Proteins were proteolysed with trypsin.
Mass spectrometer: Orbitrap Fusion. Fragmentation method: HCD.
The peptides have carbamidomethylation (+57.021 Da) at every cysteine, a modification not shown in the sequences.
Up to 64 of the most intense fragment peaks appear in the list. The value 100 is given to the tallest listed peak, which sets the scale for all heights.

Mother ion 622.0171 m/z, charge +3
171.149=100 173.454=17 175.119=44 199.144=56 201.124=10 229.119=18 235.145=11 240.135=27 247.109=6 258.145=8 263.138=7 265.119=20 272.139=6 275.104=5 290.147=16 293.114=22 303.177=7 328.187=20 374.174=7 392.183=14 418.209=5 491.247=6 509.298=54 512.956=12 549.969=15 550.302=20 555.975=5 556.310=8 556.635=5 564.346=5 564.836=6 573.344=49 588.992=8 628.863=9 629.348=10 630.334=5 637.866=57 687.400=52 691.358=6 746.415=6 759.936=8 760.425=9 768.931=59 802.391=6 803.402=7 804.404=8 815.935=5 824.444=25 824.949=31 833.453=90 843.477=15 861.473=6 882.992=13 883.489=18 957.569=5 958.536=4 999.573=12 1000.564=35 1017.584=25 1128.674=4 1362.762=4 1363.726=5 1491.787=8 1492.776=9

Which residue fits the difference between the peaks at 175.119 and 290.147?
Peak-to-peak difference 115.028; matches aspartate (D), residue mass 115.027.

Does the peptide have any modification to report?
No modifications to list.

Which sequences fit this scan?
VVEYVEKPVIVYRDR (confident, 99%)

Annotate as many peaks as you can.
* 175.12 = y1 +R
* 290.15 = y2 +D
* 1017.58 = y8
* 509.30 = y8^2+
* 573.34 = y9^2+ +K
* 637.87 = y10^2+ +E
* 687.40 = y11^2+ +V
* 768.93 = y12^2+ +Y
* 512.96 = y12^3+
* 833.45 = y13^2+ +E
* 555.98 = y13^3+
* 882.99 = y14^2+ +V
* 588.99 = y14^3+
* 199.14 = b2 +VV
* 328.19 = b3 +E
* 491.25 = b4 +Y
* 272.14 = y2-H2O
* 691.36 = y5-NH3
* 999.57 = y8-H2O
* 1000.56 = y8-NH3
* 564.84 = y9-NH3^2+
* 628.86 = y10-H2O^2+
* 629.35 = y10-NH3^2+
* 760.43 = y12-NH3^2+
* 824.44 = y13-H2O^2+
* 171.15 = a2
* 201.12 = internal-VE-CO
* 229.12 = internal-VE
* 235.15 = internal-YV-CO
* 240.14 = internal-EK-H2O
* 258.15 = internal-EK
* 263.14 = internal-YV
* 265.12 = internal-EY-CO
* 275.10 = internal-EY-H2O
* 293.11 = internal-EY
* 374.17 = internal-VEY-H2O
* 392.18 = internal-VEY
* 556.31 = y13^3+ 13C
* 824.95 = y13-H2O^2+ 13C
* 883.49 = y14^2+ 13C